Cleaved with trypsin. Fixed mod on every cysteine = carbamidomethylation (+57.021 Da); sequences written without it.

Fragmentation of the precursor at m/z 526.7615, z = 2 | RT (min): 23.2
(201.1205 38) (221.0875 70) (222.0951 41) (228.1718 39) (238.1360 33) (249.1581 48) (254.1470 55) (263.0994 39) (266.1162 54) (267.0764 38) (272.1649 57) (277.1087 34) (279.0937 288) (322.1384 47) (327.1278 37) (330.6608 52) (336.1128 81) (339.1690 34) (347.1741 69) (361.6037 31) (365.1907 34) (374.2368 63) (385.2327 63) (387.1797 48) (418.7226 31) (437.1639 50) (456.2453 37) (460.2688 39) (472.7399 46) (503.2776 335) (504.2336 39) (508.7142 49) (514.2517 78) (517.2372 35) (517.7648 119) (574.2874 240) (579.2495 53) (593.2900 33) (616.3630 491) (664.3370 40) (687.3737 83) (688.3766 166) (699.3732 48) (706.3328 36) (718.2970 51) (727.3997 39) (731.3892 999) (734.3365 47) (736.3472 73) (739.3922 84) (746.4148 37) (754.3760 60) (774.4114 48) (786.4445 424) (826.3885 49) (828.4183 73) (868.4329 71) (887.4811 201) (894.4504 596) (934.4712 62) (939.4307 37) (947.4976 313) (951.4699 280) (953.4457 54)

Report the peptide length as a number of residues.
Residue count: 10.

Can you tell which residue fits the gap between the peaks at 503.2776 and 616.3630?
Measured gap 113.0854 versus residue mass 113.0841: a match to leucine or isoleucine (L/I).

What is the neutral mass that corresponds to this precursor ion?
Mass (neutral) 1051.508 Da, computed as (m/z − 1.00728) × 2.

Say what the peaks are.
374.2368 is y4, 503.2776 is y5, 616.3630 is y6, 731.3892 is y7, 894.4504 is y8, 951.4699 is y9, 322.1384 is b3, 437.1639 is b4, 201.1205 is y2-NH3, 718.2970 is b7-H2O, 279.0937 is internal YD

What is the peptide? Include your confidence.
TGYDLEGVAK - high, 99%